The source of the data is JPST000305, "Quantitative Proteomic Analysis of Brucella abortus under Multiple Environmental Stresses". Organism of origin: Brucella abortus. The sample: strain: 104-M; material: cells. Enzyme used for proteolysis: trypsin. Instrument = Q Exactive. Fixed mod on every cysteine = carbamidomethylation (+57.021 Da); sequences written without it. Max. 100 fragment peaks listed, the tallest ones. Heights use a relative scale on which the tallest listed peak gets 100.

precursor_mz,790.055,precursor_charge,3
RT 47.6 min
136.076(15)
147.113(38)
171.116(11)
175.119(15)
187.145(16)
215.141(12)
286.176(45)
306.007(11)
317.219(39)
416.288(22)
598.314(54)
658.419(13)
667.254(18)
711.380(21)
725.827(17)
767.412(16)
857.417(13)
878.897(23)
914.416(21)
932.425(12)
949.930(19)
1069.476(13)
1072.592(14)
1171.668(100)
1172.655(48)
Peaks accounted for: b3 = 286.176; y16++ = 878.897; y17++ = 914.416; y18++ = 949.930; a2 = 187.145; Y immonium = 136.076; y1 = 175.119; y9 = 1069.476; y8 = 932.425; b2 = 215.141
Best match: TLALAAAMGNSGQIHAYDAEHAR 0.90
PTMs: none; Share of listed intensity explained: 30%; Bond coverage: 8 of 22; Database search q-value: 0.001; Source protein: Hypothetical sun protein (BruAb2_0824, Q577G7); Organism: Brucella abortus; Measured neutral mass: 2367.143 Da; Order not shown by the fragments: T1-L2, L4-A5, M8-I14, A16-A22